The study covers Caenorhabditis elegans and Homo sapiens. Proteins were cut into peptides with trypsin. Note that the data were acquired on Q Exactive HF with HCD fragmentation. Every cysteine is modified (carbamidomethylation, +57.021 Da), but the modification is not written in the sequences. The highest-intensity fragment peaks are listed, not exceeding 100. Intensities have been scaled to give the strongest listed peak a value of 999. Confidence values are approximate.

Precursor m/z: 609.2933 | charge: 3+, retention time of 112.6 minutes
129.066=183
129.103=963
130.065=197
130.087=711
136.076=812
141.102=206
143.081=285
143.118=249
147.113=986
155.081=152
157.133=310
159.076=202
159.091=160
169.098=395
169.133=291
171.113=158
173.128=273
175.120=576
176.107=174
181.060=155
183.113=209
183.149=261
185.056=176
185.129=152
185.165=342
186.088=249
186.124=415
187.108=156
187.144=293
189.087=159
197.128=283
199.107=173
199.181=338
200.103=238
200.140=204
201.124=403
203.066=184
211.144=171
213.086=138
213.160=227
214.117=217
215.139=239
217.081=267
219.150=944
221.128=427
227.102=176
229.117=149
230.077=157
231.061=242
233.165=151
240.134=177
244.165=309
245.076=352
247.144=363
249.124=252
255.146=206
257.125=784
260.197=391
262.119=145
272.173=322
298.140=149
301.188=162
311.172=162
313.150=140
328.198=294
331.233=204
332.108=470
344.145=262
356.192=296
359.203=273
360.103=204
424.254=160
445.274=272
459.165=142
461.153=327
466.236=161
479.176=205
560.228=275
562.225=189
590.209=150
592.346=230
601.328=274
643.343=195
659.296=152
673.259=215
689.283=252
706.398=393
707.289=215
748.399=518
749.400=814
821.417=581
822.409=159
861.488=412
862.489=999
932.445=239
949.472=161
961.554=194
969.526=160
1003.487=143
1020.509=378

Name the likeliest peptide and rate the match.
1. VFTDDEVAQDNFNALK 0.99

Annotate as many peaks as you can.
129.103 -> y1-H2O, 130.087 -> y1-NH3, 147.113 -> y1, 219.150 -> a2, 247.144 -> b2, 260.197 -> y2, 331.233 -> y3, 332.108 -> TDD internal, 344.145 -> DEV internal, 360.103 -> DDE internal, 445.274 -> y4, 461.153 -> TDDE internal, 466.236 -> y8-H2O^2, 479.176 -> FTDD internal, 592.346 -> y5, 689.283 -> b6-H2O, 707.289 -> b6, 821.417 -> y7, 932.445 -> y8-NH3, 949.472 -> y8, 1003.487 -> y9-NH3, 1020.509 -> y9
Apparently also in the isolation window: AANVLFLESPR (2+), giving 143.081 -> b2, 175.120 -> y1, 257.125 -> b3, 272.173 -> y2, 356.192 -> b4, 359.203 -> y3, 601.328 -> y5, 748.399 -> y6, 861.488 -> y7